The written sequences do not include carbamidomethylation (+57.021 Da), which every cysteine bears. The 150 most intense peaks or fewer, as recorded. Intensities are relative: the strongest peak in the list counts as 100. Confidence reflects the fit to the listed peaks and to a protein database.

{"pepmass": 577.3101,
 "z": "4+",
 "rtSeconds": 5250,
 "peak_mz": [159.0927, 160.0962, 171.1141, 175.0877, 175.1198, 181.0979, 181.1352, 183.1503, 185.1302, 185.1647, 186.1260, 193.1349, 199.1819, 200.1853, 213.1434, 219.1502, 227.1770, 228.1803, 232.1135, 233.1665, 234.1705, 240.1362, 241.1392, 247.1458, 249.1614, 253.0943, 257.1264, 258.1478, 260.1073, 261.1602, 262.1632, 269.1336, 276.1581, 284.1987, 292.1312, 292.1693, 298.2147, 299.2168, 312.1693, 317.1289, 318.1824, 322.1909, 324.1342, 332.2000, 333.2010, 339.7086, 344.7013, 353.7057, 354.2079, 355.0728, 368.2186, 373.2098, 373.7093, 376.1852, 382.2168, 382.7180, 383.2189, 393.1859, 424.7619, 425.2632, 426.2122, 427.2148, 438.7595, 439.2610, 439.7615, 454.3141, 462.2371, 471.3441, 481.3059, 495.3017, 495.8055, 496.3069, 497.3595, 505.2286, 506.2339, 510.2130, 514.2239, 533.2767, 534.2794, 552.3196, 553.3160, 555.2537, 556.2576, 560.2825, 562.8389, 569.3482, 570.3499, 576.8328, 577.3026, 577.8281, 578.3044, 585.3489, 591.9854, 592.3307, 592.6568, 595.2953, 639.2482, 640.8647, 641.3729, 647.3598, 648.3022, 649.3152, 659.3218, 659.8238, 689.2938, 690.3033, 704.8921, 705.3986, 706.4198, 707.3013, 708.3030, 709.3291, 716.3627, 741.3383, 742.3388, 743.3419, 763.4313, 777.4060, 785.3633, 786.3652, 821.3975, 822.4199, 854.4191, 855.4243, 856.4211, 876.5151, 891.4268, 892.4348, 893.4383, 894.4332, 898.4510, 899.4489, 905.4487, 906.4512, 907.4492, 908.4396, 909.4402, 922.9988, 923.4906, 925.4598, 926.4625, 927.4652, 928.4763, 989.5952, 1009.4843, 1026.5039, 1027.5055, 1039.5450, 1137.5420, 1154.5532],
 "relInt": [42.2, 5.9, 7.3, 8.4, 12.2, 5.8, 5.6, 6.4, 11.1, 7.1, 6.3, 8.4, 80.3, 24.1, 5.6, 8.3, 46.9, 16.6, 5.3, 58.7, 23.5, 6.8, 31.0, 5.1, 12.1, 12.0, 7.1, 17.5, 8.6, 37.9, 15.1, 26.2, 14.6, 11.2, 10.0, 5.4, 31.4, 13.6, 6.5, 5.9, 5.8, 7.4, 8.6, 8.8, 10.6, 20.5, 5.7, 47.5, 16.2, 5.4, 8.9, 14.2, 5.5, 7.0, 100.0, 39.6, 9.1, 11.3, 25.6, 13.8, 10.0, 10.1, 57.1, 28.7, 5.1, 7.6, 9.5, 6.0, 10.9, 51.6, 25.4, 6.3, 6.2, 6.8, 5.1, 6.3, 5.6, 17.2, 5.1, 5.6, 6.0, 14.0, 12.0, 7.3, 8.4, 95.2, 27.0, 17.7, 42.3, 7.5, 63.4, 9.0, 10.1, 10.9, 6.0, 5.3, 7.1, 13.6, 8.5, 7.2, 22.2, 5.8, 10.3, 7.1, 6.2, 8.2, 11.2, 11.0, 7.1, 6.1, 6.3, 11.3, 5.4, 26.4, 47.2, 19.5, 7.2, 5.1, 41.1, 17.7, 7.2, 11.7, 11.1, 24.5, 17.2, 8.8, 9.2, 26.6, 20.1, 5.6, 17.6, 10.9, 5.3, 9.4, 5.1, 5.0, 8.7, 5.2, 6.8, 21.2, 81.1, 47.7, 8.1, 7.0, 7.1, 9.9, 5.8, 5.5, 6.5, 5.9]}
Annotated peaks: 276.16 -> y2, 462.24 -> y3, 533.28 -> y4, 648.30 -> y5, 785.36 -> y6, 393.19 -> y6^2, 898.45 -> y7, 1026.50 -> y8, 1154.55 -> y9, 659.32 -> y10^2, 454.31 -> b4, 569.35 -> b5, 353.71 -> b6^2, 763.43 -> b7, 382.22 -> b7^2, 876.52 -> b8, 438.76 -> b8^2, 989.60 -> b9, 495.30 -> b9^2, 640.86 -> b11^2, 704.89 -> b12^2, 591.99 -> b15^3, 923.00 -> b16^2, 258.15 -> y2-H2O, 1009.48 -> y8-NH3, 1137.54 -> y9-NH3, 219.15 -> b4-NH3^2, 552.32 -> b5-NH3, 344.70 -> b6-H2O^2, 373.21 -> b7-H2O^2, 284.20 -> internal GLL, 298.21 -> internal LLA, 324.13 -> internal ADH, 510.21 -> internal HDAW, 159.09 -> imm. W, 160.10 -> imm. W isotope, 299.22 -> internal LLA isotope, 354.21 -> b6^2 isotope, 373.71 -> b7-H2O^2 isotope, 382.72 -> b7^2 isotope, 383.22 -> b7^2 2nd isotope, 439.26 -> b8^2 isotope, 439.76 -> b8^2 2nd isotope, 495.81 -> b9^2 isotope, 496.31 -> b9^2 2nd isotope, 534.28 -> y4 isotope, 570.35 -> b5 isotope, 659.82 -> y10^2 isotope, 705.40 -> b12^2 isotope, 786.37 -> y6 isotope, 899.45 -> y7 isotope, 1027.51 -> y8 isotope
Proposed peptide: RLLADHGLLYQQLHDAWEK, 99%
Modified residues: none | Monoisotopic mass: 2305.1967 Da | Precursor mass error: +6.3 ppm | Bond coverage: 14 of 18 | Protein match: Exuperantia (692812, Q2F6A0) | Residues: 293-311 | Observed mass: 2305.211 Da

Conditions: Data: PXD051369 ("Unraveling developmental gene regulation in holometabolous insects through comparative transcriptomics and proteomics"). Source organism: Bombyx mori. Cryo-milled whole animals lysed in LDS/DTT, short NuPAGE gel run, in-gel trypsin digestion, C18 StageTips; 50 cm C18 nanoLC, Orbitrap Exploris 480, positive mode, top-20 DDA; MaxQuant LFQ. Conditions of this sample: material: whole animal; time: egg, freshly laid (white); stage: egg. Cleaved with trypsin. Fragmentation was carried out by HCD, with Orbitrap Exploris 480 as the instrument.